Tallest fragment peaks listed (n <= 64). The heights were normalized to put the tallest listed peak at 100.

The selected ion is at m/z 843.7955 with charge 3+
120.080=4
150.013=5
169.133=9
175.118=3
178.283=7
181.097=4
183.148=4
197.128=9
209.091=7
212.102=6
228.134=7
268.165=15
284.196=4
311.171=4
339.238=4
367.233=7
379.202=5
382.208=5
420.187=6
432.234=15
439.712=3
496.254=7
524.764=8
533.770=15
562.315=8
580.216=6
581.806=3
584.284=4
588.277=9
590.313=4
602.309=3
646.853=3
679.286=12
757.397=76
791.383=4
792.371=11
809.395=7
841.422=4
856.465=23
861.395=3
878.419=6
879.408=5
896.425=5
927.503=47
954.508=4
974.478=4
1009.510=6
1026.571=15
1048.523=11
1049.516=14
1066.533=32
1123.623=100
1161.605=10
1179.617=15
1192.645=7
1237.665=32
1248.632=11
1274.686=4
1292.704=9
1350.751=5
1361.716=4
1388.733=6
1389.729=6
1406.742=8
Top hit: QPPGGC[Carbamidomethyl]VLSLGLLNPVAVPLDWAR
Confidence in the match: firm
Competing matches: none found
Molecular formula: C115H185N31O31S
Calculated mass: 2528.3573 Da
Precursor mass error: +2.9 ppm
Share of listed intensity explained: 82%
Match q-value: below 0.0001
Protein: Neurogenic locus notch homolog protein 3 (NOTCH3, Q9UM47)
Protein positions: 2151-2174
Protein's organism: Homo sapiens
Observed mass: 2528.365 Da
Order taken from the database: Q1-L8, P19-D21, W22-A23
Labelled peaks:
169.133,PV-CO internal
175.118,y1
197.128,PV internal
209.091,b2-NH3
212.102,NP internal
228.134,LN internal
268.165,PVA internal
284.196,LGL internal
311.171,NPV internal
367.233,PVAV internal
379.202,y6++
382.208,NPVA internal
420.187,b5-NH3
432.234,y3
562.315,y10++
580.216,b6-NH3
584.284,PGGC[Carbamidomethyl]VL internal
679.286,b7-NH3
757.397,y6
791.383,b8-H2O
792.371,b8-NH3
809.395,b8
856.465,y7
878.419,b9-H2O
879.408,b9-NH3
896.425,b9
927.503,y8
1009.510,b10
1026.571,y9
1048.523,b11-H2O
1066.533,b11
1123.623,y10
1161.605,b12-H2O
1179.617,b12
1192.645,y23-NH3++
1237.665,y11
1274.686,b13-H2O
1292.704,b13
1350.751,y12
1388.733,b14-H2O
1389.729,b14-H2O iso1
1406.742,b14

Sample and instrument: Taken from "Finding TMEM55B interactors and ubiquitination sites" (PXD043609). Species: Homo sapiens. Sample details: strain: U2OS; material: cells; genotype: overexpression of TMEM55B-GFP; extract: GFP immunoprecipitation, gel bands. Cleaved with trypsin. Instrument: Orbitrap Fusion Lumos; fragmentation: HCD.